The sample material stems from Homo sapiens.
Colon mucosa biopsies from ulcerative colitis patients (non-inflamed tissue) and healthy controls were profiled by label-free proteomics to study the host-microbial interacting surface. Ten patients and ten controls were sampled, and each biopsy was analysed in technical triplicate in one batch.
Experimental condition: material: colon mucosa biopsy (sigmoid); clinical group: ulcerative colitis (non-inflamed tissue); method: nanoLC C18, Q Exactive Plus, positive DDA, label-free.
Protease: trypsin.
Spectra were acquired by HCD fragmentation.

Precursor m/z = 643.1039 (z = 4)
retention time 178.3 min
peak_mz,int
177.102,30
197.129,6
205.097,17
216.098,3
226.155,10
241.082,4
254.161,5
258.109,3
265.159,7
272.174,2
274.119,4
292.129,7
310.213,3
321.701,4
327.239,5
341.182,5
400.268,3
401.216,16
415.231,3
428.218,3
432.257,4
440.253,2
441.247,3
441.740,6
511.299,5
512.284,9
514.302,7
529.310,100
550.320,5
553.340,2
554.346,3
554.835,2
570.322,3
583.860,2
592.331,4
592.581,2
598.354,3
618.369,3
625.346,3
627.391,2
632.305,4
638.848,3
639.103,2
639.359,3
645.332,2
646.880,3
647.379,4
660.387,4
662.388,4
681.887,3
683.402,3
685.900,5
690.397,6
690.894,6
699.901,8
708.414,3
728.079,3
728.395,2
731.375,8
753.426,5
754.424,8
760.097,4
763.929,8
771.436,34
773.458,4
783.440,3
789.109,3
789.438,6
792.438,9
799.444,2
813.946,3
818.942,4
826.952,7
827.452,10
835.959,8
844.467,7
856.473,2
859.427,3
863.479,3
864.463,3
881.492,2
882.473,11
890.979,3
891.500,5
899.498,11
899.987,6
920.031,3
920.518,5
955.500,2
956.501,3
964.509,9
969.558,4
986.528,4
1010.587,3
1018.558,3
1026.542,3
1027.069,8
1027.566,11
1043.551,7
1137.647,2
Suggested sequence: GFSPKDVLVRWLQGSQELPREK (prob. 0.99)
Modified residues: none; Chemical formula: C116H185N33O33; Residues whose order the peaks leave open: G1-F2, P4-K5, W11-L12, R20-K22
Marked peaks:
  177.102 a2
  205.097 b2
  216.098 int SQ
  226.155 int PK
  254.161 int PR
  258.109 int QE
  265.159 y4++
  274.119 b3-H2O
  292.129 b3
  321.701 y5++
  341.182 int PKD
  415.231 y3-NH3
  428.218 int SPKD
  432.257 y3
  440.253 int PKDV
  441.247 y7-H2O++
  441.740 y7-NH3++
  511.299 y4-H2O
  512.284 y4-NH3
  529.310 y4
  550.320 b10++
  553.340 int PKDVL
  570.322 y19++++
  632.305 b6
  638.848 precursor-NH3++++
  639.103 precursor-NH3++++ M+1
  639.359 precursor-NH3++++ M+2
  690.894 b12-H2O++
  699.901 b12++
  731.375 b7
  753.426 y6-H2O
  760.097 y19+++
  763.929 b13++
  771.436 y6
  783.440 b14-H2O++
  789.109 y20+++
  789.438 y20+++ M+1
  792.438 b14++
  813.946 y13++
  826.952 b15-H2O++
  827.452 b15-NH3++
  835.959 b15++
  844.467 b8
  863.479 y14++
  881.492 y7-H2O
  882.473 y7-NH3
  890.979 b16-H2O++
  899.498 y7
  899.987 b16++
  920.031 y15++
  955.500 b17-H2O++
  964.509 b17++
  969.558 y16++
  986.528 y8
  1018.558 y17-NH3++
  1027.069 y17++
  1027.566 y17++ M+1
  1043.551 y9